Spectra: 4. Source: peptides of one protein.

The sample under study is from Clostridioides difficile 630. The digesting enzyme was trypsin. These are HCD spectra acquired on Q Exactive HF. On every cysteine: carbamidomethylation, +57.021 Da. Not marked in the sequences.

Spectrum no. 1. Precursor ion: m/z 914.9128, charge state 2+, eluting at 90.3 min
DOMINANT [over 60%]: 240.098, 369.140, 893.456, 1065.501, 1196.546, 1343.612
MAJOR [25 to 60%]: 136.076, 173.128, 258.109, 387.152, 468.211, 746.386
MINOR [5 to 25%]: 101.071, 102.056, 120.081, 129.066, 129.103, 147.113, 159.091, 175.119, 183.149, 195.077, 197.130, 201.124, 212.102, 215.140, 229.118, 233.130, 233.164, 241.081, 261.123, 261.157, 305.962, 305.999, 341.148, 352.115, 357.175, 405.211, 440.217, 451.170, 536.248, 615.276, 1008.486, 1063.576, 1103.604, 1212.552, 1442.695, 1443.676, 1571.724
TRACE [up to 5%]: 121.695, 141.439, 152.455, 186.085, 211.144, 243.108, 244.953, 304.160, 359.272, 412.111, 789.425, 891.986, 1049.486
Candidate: EQEVFMGDFPLMTER - confident, 99%
Fragment ions:
imm(Q) 101.071
a1 102.056
imm(F) 120.081
y1 175.119
int PL-CO 183.149
int EV-CO 201.124
int PL 211.144
int EV 229.118
b2-H2O 240.098
b2-NH3 241.081
b2 258.109
y2 304.160
int QEV 357.175
b3-H2O 369.140
b3 387.152
y3 405.211
b4-H2O 468.211
y4 536.248
b5-H2O 615.276
y6 746.386
y7 893.456
y8 1008.486
y9 1065.501
y10 1196.546
y11 1343.612
y12 1442.695
y13 1571.724

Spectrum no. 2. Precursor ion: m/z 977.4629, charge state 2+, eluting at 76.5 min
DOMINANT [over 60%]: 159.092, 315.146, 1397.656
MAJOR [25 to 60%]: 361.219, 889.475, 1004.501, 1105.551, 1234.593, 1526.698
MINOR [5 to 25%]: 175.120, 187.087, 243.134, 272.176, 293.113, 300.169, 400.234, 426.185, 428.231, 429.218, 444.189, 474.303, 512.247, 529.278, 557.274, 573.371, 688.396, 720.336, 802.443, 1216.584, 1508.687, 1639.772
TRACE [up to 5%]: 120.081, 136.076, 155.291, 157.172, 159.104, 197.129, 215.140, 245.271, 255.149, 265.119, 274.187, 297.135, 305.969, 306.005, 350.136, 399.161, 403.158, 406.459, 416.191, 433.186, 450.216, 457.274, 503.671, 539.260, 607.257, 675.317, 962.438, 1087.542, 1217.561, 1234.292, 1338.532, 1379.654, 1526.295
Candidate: GAWLEYETDSNDVISVR - confident, 99%
Fragment ions:
imm(Y) 136.076
imm(W) 159.092
y1 175.120
int LE-CO 215.140
int LE 243.134
int EY-CO 265.119
int WL-CO 272.176
y2 274.187
int EY 293.113
b3-H2O 297.135
int WL 300.169
b3 315.146
y3 361.219
a4 400.234
b4 428.231
y4-NH3 457.274
y4 474.303
a5 529.278
b5-H2O 539.260
b5 557.274
y5 573.371
y6 688.396
b6 720.336
y7 802.443
y8 889.475
y9 1004.501
y10-H2O 1087.542
y10 1105.551
y11-H2O 1216.584
y11-NH3 1217.561
y11 1234.593
y12-H2O 1379.654
y12 1397.656
y13-H2O 1508.687
y13 1526.698
y14 1639.772

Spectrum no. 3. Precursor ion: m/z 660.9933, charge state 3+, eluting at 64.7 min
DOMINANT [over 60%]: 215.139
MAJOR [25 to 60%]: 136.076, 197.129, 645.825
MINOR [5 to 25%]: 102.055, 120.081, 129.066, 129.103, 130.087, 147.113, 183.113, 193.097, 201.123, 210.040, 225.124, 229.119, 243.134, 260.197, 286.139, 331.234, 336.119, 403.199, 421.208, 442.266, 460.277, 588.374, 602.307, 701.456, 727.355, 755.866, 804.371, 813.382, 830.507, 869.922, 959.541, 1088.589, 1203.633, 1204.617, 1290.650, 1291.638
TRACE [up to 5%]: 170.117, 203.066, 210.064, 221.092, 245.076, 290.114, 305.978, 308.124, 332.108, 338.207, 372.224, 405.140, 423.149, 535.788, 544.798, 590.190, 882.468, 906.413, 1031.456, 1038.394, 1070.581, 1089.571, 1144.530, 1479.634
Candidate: EILDGYSDEEEIKEAIK - confident, 99%
Fragment ions:
a1 102.055
y1-H2O 129.103
y1-NH3 130.087
imm(Y) 136.076
y1 147.113
int GY-CO 193.097
int LD-CO 201.123
int SD 203.066
a2 215.139
int GY 221.092
b2-H2O 225.124
int LD 229.119
b2 243.134
int DE 245.076
y2 260.197
int LDG 286.139
int GYS-H2O 290.114
int GYS 308.124
y3 331.234
int SDE 332.108
int DGY 336.119
b3-H2O 338.207
int DGYS 423.149
y4-H2O 442.266
y4 460.277
y9-H2O(2+) 535.788
y9(2+) 544.798
y5 588.374
y10(2+) 602.307
y11(2+) 645.825
y6 701.456
y12(2+) 727.355
y13(2+) 755.866
y14-H2O(2+) 804.371
y14(2+) 813.382
y15(2+) 869.922
y8 959.541
y9-H2O 1070.581
y9 1088.589
y11 1290.650

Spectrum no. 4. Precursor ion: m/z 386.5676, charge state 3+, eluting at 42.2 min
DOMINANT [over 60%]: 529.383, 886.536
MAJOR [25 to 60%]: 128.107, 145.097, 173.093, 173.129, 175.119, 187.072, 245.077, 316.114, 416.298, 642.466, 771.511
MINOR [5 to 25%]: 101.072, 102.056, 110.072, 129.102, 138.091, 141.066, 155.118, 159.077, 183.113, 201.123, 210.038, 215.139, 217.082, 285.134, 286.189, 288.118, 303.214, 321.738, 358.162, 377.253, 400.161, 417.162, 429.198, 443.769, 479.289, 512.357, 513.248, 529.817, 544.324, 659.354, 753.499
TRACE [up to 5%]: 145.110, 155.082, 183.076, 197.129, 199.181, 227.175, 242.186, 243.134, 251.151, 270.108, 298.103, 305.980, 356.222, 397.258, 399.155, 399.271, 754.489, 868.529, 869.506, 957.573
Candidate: VTADEIIIKR - confident, 99%
Fragment ions:
imm(E) 102.056
int TA-CO 145.097
int TA-H2O 155.082
int AD-CO 159.077
int TA 173.093
a2 173.129
y1 175.119
b2-H2O 183.113
int AD 187.072
int II-CO 199.181
b2 201.123
int EI-CO 215.139
int DE-CO 217.082
int II 227.175
int IK 242.186
int EI 243.134
int DE 245.077
int TAD-H2O 270.108
y2-NH3 286.189
int TAD 288.118
int ADE-H2O 298.103
y2 303.214
int ADE 316.114
y5(2+) 321.738
int DEI 358.162
y6-H2O(2+) 377.253
y3-NH3 399.271
y3 416.298
int TADE 417.162
int ADEI 429.198
y7(2+) 443.769
y8(2+) 479.289
y4-NH3 512.357
y4 529.383
y9(2+) 529.817
y5 642.466
y6-H2O 753.499
y6-NH3 754.489
y6 771.511
y7-H2O 868.529
y7-NH3 869.506
y7 886.536
y8 957.573

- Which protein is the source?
  DNA-directed RNA polymerase subunit beta (rpoB, Q18CF1).

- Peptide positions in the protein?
  EQEVFMGDFPLMTER (107-121), GAWLEYETDSNDVISVR (166-182), EILDGYSDEEEIKEAIK (369-385), VTADEIIIKR (706-715).

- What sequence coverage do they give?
  The sequence coverage is 59 of 1238 residues, equal to 5%.